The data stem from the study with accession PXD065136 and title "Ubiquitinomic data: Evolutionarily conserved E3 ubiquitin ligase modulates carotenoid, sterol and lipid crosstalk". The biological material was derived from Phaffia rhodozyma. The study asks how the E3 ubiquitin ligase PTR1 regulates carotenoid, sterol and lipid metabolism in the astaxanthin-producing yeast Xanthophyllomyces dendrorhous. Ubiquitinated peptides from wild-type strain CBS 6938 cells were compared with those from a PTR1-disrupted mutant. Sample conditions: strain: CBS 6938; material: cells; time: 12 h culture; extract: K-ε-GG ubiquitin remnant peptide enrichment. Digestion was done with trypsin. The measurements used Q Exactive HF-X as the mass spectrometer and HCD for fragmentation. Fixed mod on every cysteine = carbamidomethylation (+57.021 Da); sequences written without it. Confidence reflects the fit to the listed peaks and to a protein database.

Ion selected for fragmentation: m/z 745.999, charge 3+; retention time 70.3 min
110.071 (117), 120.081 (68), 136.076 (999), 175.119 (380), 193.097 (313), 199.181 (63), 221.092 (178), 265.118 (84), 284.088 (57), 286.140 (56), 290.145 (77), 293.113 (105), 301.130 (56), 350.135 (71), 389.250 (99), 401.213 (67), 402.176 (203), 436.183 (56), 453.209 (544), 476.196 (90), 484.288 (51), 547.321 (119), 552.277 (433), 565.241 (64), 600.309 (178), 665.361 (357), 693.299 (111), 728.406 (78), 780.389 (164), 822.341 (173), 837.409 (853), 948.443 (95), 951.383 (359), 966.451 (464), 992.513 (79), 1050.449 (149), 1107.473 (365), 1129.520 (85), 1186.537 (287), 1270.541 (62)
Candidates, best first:
1. TYHYQEEVGYEGDLVYDR: 0.99
Modifications: none
Molecular formula: C100H138N24O35
Species: Phaffia rhodozyma
Order not fixed by the main ion series: T1-Y2
Peak identities:
110.071 immonium H
136.076 immonium Y
175.119 y1
193.097 internal GY-CO
221.092 internal GY
265.118 b2
286.140 internal EVG
290.145 y2
293.113 internal YE
301.130 internal YH
350.135 internal GYE
402.176 b3
436.183 y3-NH3
453.209 y3
476.196 b7++
552.277 y4
565.241 b4
665.361 y5
693.299 b5
780.389 y6
822.341 b6
837.409 y7
948.443 y8-H2O
951.383 b7
966.451 y8
1050.449 b8
1107.473 b9
1129.520 y9
1186.537 y10
1270.541 b10